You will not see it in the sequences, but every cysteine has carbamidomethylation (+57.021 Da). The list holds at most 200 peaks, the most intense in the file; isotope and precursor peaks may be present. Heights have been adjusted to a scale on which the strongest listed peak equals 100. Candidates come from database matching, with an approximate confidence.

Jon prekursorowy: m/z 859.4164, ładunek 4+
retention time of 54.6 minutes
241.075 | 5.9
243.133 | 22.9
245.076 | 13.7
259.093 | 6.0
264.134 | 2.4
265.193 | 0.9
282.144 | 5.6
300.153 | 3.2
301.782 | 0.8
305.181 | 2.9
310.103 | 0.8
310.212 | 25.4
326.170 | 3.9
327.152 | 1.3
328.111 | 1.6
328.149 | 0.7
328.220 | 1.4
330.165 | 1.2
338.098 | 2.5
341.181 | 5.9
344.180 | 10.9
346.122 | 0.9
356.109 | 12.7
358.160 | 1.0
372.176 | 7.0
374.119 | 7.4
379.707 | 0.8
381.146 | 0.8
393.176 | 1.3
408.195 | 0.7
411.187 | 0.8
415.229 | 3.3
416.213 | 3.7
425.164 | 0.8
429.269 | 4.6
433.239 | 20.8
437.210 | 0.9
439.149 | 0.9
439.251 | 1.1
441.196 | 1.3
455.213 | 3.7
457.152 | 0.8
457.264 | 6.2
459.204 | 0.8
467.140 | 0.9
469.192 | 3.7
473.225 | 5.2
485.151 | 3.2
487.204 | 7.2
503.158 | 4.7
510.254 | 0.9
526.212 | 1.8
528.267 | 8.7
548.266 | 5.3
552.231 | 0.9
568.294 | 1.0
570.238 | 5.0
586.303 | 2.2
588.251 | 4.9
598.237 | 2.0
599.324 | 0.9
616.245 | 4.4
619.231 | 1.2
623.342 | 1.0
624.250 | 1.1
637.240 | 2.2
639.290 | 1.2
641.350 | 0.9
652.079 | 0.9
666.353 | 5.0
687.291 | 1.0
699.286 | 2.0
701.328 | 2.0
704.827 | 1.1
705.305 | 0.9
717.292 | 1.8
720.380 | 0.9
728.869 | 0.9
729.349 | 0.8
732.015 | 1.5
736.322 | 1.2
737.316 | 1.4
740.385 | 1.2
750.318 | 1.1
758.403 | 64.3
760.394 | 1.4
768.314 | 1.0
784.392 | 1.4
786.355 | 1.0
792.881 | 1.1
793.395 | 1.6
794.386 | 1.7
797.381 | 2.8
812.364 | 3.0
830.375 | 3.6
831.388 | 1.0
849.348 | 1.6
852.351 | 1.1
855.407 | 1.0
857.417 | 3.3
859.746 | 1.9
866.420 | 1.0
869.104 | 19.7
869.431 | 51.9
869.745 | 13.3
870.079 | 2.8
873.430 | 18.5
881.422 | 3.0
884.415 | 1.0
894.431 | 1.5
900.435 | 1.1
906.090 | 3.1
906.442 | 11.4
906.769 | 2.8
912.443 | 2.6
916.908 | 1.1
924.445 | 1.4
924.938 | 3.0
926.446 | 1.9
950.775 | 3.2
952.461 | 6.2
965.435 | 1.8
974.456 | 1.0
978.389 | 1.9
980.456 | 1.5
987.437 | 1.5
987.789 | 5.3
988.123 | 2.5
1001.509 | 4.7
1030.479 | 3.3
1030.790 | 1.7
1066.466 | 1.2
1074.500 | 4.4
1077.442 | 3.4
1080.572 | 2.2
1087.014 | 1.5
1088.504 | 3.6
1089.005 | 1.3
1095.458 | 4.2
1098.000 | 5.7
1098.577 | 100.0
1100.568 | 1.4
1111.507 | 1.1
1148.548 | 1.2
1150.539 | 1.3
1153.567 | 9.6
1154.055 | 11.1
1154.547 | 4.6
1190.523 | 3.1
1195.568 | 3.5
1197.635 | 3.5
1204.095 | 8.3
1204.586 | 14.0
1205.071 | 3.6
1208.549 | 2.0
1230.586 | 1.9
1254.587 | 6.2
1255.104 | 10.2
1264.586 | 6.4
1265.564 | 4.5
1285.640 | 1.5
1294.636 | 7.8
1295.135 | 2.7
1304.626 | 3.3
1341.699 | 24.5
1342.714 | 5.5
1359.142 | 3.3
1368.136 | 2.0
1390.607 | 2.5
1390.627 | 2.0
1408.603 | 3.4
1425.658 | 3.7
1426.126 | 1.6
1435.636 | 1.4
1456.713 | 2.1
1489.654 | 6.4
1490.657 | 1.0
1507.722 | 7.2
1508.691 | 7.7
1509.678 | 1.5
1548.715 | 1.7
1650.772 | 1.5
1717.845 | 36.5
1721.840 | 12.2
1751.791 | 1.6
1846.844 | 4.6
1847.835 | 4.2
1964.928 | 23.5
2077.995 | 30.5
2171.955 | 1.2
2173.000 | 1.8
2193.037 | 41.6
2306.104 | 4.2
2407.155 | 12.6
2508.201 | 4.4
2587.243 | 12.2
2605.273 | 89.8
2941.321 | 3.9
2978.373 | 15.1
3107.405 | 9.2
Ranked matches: {"ITLEEDEPTTLDLNEHQDGSVPKDPIDQSAK": "firm, 99%"}
PTMs: none | Elemental formula: C145H232N38O58 | Calculated mass: 3433.6373 Da | Matched intensity: 68% | Bonds covered: 22 of 30 | From protein: 6-phosphofructo-2-kinase domain-containing protein (SMACR_02421, A0A8S8ZI60) | Protein positions: 243-273 | Species: Sordaria macrospora | Measured neutral mass: 3433.636 Da | Residues the ladder does not order: I1-L3, N14-E15, H16-Q17, G19-S20, P25-I26, S29-K31
Peak identities:
305.181  y3
433.239  y4
548.266  y5
758.403  y7
379.707  y7^2
873.430  y8
1001.509  y9
1098.577  y10
1197.635  y11
599.324  y11^2
1341.699  y13
1456.713  y14
728.869  y14^2
1721.840  y16
1964.928  y18
2077.995  y19
2193.037  y20
2306.104  y21
1153.567  y21^2
2407.155  y22
1204.095  y22^2
2508.201  y23
2605.273  y24
869.104  y24^3
2978.373  y27
3107.405  y28
328.220  b3
457.264  b4
586.303  b5
701.328  b6
830.375  b7
415.229  y4-H2O
416.213  y4-NH3
740.385  y7-H2O
855.407  y8-H2O
1080.572  y10-H2O
784.392  y15-NH3^2
974.456  y18-NH3^2
1088.504  y20-NH3^2
1195.568  y22-NH3^2
2587.243  y24-H2O
1294.636  y24-NH3^2
1359.142  y25-NH3^2
310.212  b3-H2O
439.251  b4-H2O
568.294  b5-H2O
812.364  b7-H2O
1111.507  b10-H2O
1208.549  b22-H2O^2
429.269  a4
243.133  internal LE
245.076  internal ED
259.093  internal EE
282.144  internal PTT-H2O
300.153  internal PTT
326.170  internal DPI
328.149  internal EPT
330.165  internal TLD
341.181  internal PKD
344.180  internal TLE
356.109  internal EED-H2O
372.176  internal LEE
374.119  internal EED
441.196  internal DPID
473.225  internal TLEE
487.204  internal LEED
503.158  internal EEDE
528.267  internal PTTLD
641.350  internal PTTLDL
869.431  y24^3 isotope
1089.005  y20-NH3^2 isotope
1295.135  y24-NH3^2 isotope

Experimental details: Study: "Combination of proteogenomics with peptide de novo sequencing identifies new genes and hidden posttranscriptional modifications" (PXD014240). The sample derives from Sordaria macrospora. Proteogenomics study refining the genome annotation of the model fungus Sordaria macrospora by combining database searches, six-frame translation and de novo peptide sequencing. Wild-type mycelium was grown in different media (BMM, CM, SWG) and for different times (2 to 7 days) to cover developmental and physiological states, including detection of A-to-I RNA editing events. The sample: strain: R19027 (wild type); genotype: wild type; genome: PRJNA391581; material: mycelium; time: 7 days; medium: BMM liquid medium; method: trypsin digestion, pH 8. Proteolytic enzyme: trypsin.